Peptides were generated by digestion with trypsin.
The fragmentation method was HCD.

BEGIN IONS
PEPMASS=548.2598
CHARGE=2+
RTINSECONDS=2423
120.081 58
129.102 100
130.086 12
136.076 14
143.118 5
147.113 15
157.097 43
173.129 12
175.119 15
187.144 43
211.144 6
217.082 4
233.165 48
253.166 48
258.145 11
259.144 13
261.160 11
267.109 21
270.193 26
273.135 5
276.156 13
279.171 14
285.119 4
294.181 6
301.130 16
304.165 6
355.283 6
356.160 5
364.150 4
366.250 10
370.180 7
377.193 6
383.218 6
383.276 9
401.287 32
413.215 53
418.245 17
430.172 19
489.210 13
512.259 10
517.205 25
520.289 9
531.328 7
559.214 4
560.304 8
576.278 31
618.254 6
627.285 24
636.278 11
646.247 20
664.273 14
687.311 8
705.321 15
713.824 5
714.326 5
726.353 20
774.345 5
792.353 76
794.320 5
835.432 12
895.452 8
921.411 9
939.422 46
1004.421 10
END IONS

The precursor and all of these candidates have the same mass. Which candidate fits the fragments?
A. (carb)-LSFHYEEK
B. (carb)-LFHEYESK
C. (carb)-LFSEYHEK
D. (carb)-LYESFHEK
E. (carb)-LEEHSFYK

C; (carb)-LFSEYHEK.

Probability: 99%
Assignments: 129.102 a_1; 792.353 y_6; 120.081 F immonium; 413.215 y_3; 939.422 y_7; 157.097 b_1; 576.278 y_4; 517.205 internal SEYH; 267.109 internal HE; 430.172 internal EYH; 301.130 internal YH; 705.321 y_5; 147.113 y_1; 136.076 Y immonium; 276.156 y_2; 130.086 y_1-NH3; 258.145 y_2-H2O; 921.411 y_7-H2O; 687.311 y_5-H2O; 304.165 b_2; 273.135 internal YH-CO; 774.345 y_6-H2O; 364.150 internal FSE; 559.214 internal EYHE; 217.082 internal SE